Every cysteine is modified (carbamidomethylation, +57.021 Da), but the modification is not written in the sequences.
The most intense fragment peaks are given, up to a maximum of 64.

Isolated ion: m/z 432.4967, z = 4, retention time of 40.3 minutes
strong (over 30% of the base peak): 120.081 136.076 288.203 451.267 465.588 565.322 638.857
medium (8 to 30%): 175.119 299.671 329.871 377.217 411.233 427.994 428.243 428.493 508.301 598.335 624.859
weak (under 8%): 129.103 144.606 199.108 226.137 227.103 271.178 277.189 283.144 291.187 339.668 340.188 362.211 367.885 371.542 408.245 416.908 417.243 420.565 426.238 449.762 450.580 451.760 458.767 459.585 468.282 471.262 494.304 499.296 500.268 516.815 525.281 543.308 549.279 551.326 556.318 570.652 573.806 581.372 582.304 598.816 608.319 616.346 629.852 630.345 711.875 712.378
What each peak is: 120.081: Imm-F, 136.076: Imm-Y, 144.606: y2++, 175.119: y1, 199.108: a2, 226.137: y3++, 227.103: b2, 271.178: y2-NH3, 288.203: y2, 291.187: b5++, 299.671: y4++, 340.188: b3, 377.217: b10+++, 408.245: b7++, 420.565: y10+++, 426.238: b11+++, 427.994: p-H2O++++, 428.243: p-NH3++++, 428.493: p-NH3++++ isotope, 449.762: b8-H2O++, 451.267: y3, 458.767: b8++, 468.282: b4, 499.296: b9-H2O++, 508.301: b9++, 525.281: y8++, 549.279: internal PHTVN, 556.318: b10-H2O++, 565.322: b10++, 573.806: y9++, 581.372: b5, 598.335: y4, 629.852: b11-H2O++, 630.345: y10++, 638.857: b11++, 711.875: b12-NH3++, 712.378: y5
Best match: PELKIPHTVNFYLR
Reliability: 99%
Also possible: -
Modified residues: none
Elemental formula: C82H127N21O20
Precursor mass error: +0.6 ppm
Cleavages seen: 12 of 13
Observed mass: 1725.958 Da
Order taken from the database: P1-E2

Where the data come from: Sample details: run type: standard. Fragmentation type: HCD. The sample consists of synthetic peptides.